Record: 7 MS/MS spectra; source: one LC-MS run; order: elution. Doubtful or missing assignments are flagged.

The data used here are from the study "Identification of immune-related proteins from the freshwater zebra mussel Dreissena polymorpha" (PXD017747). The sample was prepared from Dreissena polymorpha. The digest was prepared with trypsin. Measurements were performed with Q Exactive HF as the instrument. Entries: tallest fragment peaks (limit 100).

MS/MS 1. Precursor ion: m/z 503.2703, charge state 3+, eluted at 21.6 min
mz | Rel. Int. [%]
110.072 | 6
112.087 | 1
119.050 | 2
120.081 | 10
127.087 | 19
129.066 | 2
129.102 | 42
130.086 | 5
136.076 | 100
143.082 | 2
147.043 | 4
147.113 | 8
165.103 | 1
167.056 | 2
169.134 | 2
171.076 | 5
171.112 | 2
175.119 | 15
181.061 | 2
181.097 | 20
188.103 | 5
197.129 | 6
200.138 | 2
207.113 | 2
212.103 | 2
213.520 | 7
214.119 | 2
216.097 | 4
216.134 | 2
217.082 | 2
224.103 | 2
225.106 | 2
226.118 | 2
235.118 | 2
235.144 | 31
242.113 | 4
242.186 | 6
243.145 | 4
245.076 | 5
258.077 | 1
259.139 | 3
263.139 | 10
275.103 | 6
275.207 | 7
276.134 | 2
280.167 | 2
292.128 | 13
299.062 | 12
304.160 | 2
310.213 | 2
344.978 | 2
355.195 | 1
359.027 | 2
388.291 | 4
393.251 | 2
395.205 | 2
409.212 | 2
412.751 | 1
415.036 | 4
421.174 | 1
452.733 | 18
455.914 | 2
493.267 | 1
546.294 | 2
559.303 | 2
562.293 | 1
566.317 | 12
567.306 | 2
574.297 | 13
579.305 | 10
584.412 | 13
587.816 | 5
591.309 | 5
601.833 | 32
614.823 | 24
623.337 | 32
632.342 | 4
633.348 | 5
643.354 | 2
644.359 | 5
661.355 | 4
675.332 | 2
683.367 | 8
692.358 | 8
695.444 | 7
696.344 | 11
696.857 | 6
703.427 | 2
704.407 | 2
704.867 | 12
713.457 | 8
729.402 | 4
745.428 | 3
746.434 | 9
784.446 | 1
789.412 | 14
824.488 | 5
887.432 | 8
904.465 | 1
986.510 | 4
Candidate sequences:
1) VYAK[Carbamyl]VSSRPGSTGR | 0.85
Calculated mass: 1506.7903 Da
Precursor mass error: -0.8 ppm
Bonds covered: 7 of 13
Fragment ions:
112.087,immonium R-NH3
136.076,immonium Y
175.119,y1
224.103,PGS-H2O internal
235.144,a2
242.113,PGS internal
243.145,AK[Carbamyl] internal
263.139,b2
409.212,y8 2+
452.733,y9 2+
493.267,y10-H2O 2+
574.297,y6
579.305,b11-H2O 2+
587.816,y11 2+
614.823,y12-NH3 2+
623.337,y12 2+
704.867,y13 2+
887.432,y9-NH3
904.465,y9
986.510,y10-NH3

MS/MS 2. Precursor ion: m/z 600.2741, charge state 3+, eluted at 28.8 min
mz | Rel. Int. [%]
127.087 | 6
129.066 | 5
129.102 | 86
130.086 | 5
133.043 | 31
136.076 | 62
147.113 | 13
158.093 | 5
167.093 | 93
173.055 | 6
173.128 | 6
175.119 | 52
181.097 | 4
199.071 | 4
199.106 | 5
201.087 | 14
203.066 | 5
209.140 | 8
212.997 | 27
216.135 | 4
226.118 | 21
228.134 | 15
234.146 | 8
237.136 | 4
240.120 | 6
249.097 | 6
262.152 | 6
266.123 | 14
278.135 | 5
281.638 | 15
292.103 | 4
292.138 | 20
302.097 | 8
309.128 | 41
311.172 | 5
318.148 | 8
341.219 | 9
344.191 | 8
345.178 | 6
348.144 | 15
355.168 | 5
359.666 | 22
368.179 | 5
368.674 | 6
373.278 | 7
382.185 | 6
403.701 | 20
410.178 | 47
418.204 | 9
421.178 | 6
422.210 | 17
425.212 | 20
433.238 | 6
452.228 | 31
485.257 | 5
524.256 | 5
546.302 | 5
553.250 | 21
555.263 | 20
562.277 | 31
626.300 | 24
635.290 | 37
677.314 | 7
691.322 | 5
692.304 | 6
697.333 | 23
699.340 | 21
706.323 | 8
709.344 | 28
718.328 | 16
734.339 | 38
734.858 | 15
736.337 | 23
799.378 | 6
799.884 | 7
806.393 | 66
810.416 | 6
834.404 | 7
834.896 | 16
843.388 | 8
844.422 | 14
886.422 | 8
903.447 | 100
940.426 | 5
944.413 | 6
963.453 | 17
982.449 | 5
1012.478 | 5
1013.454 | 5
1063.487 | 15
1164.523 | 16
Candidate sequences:
1) H[Carbamidomethyl]NTPQTC[Carbamidomethyl]PPFHYSR | 0.65
2) [Carbamidomethyl]-HNTPQTC[Carbamidomethyl]PPFHYSR | 0.10
The fragments leave the site open.
Fragment ions (first sequence):
133.043,immonium C(cam)
136.076,immonium Y
158.093,y1-NH3
167.093,a1
175.119,y1
181.097,TP-H2O internal
199.106,TP internal
226.118,PQ internal
262.152,y2
281.638,y4 2+
292.103,b2-NH3
309.128,b2
318.148,b5 2+
355.168,y5 2+
359.666,b6-H2O 2+
368.674,b6 2+
382.185,a3
403.701,y6 2+
410.178,b3
425.212,y3
452.228,y7 2+
562.277,y4
635.290,b5
691.322,y5-H2O
692.304,y5-NH3
709.344,y5
718.328,b6-H2O
736.337,b6
806.393,y6
886.422,y7-NH3
903.447,y7
1063.487,y8
1164.523,y9

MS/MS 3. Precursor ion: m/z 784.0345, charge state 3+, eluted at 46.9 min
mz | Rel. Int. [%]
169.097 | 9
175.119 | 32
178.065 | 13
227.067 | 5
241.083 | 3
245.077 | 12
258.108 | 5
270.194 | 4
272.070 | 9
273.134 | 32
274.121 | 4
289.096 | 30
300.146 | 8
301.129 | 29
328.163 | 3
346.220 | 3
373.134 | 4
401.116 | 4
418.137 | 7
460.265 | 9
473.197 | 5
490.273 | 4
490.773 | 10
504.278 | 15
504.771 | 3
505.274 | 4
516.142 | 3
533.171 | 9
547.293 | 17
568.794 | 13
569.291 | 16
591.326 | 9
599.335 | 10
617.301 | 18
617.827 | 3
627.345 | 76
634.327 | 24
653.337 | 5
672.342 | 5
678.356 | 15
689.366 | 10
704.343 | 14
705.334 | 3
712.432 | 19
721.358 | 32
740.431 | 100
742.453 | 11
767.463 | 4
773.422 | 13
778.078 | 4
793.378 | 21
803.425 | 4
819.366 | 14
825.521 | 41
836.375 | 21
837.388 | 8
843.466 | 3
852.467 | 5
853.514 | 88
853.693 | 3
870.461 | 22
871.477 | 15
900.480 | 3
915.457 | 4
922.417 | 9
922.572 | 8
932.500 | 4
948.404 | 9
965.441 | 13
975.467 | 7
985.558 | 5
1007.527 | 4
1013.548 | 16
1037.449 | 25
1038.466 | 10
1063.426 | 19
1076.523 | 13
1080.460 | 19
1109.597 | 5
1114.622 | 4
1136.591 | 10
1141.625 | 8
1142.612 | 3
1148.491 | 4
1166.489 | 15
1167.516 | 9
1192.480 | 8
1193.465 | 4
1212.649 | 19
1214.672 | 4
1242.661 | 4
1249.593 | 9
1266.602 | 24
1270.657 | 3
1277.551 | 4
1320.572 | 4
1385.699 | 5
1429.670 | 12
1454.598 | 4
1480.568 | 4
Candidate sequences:
1) LRDIEIIC[Carbamidomethyl]QEDEDSSSNK[Carbamyl]R | 0.90
Calculated mass: 2349.0867 Da
Precursor mass error: -2.1 ppm
Bonds covered: 15 of 18
Organism: Dreissena polymorpha
Fragment ions:
175.119,y1
227.067,ED-H2O internal
245.077,ED internal
258.108,QE internal
270.194,b2
274.121,IC[Carbamidomethyl] internal
289.096,C[Carbamidomethyl]Q internal
346.220,y2
373.134,QED internal
418.137,C[Carbamidomethyl]QE internal
460.265,y3
547.293,y4
617.301,y5-NH3
627.345,b5
634.327,y5
704.343,y6-NH3
712.432,a6
721.358,y6
740.431,b6
819.366,y7-NH3
825.521,a7
836.375,y7
853.514,b7
948.404,y8-NH3
965.441,y8
985.558,a8
1013.548,b8
1063.426,y9-NH3
1080.460,y9
1141.625,b9
1192.480,y10-NH3
1270.657,b10
1385.699,b11
1480.568,y12-NH3

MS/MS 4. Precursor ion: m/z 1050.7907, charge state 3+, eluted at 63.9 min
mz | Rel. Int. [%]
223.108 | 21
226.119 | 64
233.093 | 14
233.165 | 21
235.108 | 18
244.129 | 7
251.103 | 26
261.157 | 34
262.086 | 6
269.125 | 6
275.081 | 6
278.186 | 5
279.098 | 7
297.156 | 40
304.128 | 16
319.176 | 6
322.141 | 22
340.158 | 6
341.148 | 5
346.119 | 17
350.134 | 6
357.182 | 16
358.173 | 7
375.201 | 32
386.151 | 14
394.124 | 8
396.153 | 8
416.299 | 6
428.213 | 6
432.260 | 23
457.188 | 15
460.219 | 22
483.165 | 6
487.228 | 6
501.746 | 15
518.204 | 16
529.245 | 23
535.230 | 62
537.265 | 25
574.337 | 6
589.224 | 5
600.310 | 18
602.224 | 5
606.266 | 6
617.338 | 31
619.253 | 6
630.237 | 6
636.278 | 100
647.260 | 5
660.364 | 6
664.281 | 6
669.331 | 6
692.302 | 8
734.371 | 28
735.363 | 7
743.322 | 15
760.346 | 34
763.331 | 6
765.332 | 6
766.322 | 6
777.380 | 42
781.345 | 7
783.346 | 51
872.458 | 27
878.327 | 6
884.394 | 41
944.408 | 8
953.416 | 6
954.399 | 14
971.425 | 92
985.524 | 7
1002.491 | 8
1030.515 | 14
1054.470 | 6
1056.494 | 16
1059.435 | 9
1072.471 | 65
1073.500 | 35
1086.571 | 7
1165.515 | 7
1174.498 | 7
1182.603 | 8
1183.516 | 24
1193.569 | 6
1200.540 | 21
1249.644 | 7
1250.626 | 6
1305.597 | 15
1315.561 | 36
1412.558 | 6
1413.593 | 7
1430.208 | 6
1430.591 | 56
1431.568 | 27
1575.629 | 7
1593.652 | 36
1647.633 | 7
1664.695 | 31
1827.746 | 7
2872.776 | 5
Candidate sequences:
1) IFK[Carbamyl]NAC[Carbamidomethyl]PQAYSYAYDDQTSTFTC[Carbamidomethyl]NNK | 0.90
Calculated mass: 3149.3495 Da
Precursor mass error: +0.2 ppm
Bonds covered: 19 of 25
Organism: Dreissena polymorpha
Fragment ions:
223.108,YS-CO internal
226.119,PQ internal
233.093,YS-H2O internal
233.165,a2
235.108,AY internal
244.129,y2-NH3
251.103,YS internal
261.157,b2
262.086,TC[Carbamidomethyl] internal
275.081,C[Carbamidomethyl]N internal
279.098,YD internal
297.156,PQA internal
304.128,AYS-H2O internal
319.176,FK[Carbamyl] internal
322.141,AYS internal
346.119,NAC[Carbamidomethyl] internal
350.134,AYD internal
358.173,y3-NH3
375.201,y3
386.151,C[Carbamidomethyl]PQ internal
394.124,YDD internal
432.260,b3
457.188,AC[Carbamidomethyl]PQ internal
460.219,PQAY internal
501.746,b8 2+
518.204,y4-NH3
535.230,y4
537.265,b9 2+
600.310,b5-NH3
617.338,b5
619.253,y5-NH3
636.278,y5
760.346,b6-NH3
765.332,y6-H2O
766.322,y6-NH3
777.380,b6
783.346,y6
884.394,y7
953.416,y8-H2O
954.399,y8-NH3
971.425,y8
1002.491,b8
1054.470,y9-H2O
1056.494,b9-NH3
1072.471,y9
1183.516,y10-NH3
1200.540,y10
1305.597,b11-H2O
1315.561,y11
1412.558,y12-H2O
1430.591,y12
1575.629,y13-H2O
1593.652,y13
1647.633,y14-NH3
1664.695,y14
1827.746,y15

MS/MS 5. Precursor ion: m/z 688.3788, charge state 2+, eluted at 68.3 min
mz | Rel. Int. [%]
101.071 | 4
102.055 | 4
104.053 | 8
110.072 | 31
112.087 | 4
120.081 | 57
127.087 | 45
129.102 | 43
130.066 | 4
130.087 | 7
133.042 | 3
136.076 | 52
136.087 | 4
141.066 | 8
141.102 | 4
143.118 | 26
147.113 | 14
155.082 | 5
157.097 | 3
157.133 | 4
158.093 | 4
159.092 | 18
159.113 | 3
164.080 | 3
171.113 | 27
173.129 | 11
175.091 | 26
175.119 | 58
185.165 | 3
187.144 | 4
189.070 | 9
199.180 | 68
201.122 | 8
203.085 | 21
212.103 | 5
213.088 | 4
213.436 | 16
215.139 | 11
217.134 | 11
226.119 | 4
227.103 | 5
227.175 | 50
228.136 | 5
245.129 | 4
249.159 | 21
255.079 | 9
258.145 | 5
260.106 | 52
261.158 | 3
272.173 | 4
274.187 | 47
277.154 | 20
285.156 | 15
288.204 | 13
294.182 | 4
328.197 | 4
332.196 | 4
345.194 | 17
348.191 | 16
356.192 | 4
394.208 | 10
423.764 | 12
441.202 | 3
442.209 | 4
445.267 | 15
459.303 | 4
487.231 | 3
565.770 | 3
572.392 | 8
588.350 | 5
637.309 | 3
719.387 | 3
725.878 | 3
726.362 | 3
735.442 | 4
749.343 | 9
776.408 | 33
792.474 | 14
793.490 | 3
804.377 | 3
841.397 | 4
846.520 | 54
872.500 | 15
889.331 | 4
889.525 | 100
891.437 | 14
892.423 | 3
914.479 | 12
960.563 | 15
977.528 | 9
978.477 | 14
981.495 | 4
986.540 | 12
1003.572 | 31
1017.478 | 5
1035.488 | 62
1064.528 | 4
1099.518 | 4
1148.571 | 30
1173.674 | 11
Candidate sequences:
1) LLIGSDGMNSLVR via the M+1 peak | 0.99
Calculated mass: 1373.7337 Da
Bonds covered: 8 of 12
Organism: Dreissena polymorpha
Fragment ions:
104.053,immonium M
112.087,immonium R-NH3
158.093,y1-NH3
175.119,y1
199.180,a2
227.175,b2
258.145,IGS internal
274.187,y2
588.350,y5
719.387,y6
776.408,y7
891.437,y8
1017.478,y10-H2O
1035.488,y10
1148.571,y11

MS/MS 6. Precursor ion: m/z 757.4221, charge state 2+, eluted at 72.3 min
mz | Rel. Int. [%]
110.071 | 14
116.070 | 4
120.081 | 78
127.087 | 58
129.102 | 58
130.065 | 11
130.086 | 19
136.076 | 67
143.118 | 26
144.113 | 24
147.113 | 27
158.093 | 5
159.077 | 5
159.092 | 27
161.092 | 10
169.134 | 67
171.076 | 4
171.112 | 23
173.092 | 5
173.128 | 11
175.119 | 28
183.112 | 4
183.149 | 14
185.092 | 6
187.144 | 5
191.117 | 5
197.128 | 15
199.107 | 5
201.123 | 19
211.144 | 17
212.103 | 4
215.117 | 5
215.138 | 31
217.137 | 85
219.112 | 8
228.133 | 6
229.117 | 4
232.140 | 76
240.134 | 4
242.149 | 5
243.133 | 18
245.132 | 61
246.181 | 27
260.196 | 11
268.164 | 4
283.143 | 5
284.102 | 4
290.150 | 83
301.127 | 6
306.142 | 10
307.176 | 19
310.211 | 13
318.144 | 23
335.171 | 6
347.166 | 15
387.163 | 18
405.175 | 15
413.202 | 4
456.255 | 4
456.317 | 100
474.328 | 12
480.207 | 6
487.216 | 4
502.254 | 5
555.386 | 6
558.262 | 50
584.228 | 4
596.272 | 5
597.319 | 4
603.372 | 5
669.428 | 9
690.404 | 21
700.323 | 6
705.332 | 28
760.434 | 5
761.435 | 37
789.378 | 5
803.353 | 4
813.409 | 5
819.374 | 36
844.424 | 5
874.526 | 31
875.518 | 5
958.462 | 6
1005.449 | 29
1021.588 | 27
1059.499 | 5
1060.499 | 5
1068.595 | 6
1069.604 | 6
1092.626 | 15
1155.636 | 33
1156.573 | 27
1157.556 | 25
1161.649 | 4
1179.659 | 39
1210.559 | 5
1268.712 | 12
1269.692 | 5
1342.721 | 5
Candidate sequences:
1) LMISGDNLNVPIVK via the M+1 peak | 0.90
Calculated mass: 1511.8382 Da
Bonds covered: 8 of 13
Organism: Dreissena polymorpha
Fragment ions:
129.102,y1-H2O
130.086,y1-NH3
147.113,y1
217.137,a2
245.132,b2
246.181,y2
310.211,VPI internal
456.317,y4
555.386,y5
669.428,y6
844.424,b8
958.462,b9
1068.595,y10
1069.604,y10 M+1
1155.636,y11
1268.712,y12

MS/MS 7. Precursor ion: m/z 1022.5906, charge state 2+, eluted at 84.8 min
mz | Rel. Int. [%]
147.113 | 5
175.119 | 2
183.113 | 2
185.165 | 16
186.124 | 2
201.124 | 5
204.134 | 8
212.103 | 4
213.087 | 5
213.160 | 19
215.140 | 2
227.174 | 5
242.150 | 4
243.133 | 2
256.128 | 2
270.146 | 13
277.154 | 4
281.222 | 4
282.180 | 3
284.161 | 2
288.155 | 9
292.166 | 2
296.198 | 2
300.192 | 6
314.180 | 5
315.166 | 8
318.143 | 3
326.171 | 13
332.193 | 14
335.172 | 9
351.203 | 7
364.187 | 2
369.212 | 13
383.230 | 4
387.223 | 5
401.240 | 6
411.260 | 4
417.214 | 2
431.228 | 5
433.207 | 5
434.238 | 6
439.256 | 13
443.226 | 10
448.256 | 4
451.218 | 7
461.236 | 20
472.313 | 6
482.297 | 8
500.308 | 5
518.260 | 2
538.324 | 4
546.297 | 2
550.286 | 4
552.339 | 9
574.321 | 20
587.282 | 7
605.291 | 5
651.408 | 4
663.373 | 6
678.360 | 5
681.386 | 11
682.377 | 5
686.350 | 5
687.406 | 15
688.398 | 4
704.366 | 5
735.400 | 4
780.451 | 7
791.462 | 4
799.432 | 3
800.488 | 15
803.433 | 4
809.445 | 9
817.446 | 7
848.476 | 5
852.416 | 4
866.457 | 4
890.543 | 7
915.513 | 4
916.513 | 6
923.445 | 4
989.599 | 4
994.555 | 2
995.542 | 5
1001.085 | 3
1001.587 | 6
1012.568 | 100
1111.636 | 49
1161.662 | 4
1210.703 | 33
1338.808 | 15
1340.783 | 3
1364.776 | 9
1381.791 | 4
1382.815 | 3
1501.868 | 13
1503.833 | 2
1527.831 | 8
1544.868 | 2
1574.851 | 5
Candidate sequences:
1) LVSSLYK[Carbamyl]VVPDILLEQGK | 0.90
Calculated mass: 2043.1616 Da
Precursor mass error: +2.5 ppm
Bonds covered: 16 of 17
Organism: Dreissena polymorpha
Fragment ions:
147.113,y1
183.113,SL-H2O internal
185.165,a2
186.124,y2-H2O
201.124,SL internal
204.134,y2
213.087,PD internal
213.160,b2
215.140,LE-CO internal
227.174,IL internal
243.133,LE internal
270.146,SSL-H2O internal
277.154,LY internal
282.180,b3-H2O
288.155,SSL internal
296.198,VVP internal
300.192,b3
314.180,y3-H2O
315.166,y3-NH3
326.171,PDI internal
332.193,y3
335.172,YK[Carbamyl] internal
364.187,SLY internal
369.212,b4-H2O
387.223,b4
434.238,YK[Carbamyl]V internal
439.256,PDIL internal
443.226,y4-H2O
448.256,LYK[Carbamyl] internal
451.218,SSLY internal
461.236,y4
472.313,a5
482.297,b5-H2O
500.308,b5
552.339,PDILL internal
574.321,y5
663.373,b6
681.386,PDILLE internal
687.406,y6
800.488,y7
817.446,b7-NH3
848.476,b15-NH3 2+
915.513,y8
916.513,y16 2+
994.555,y9-H2O
995.542,y9-NH3
1012.568,y9
1111.636,y10
1210.703,y11
1364.776,y12-NH3
1527.831,y13-NH3
1544.868,y13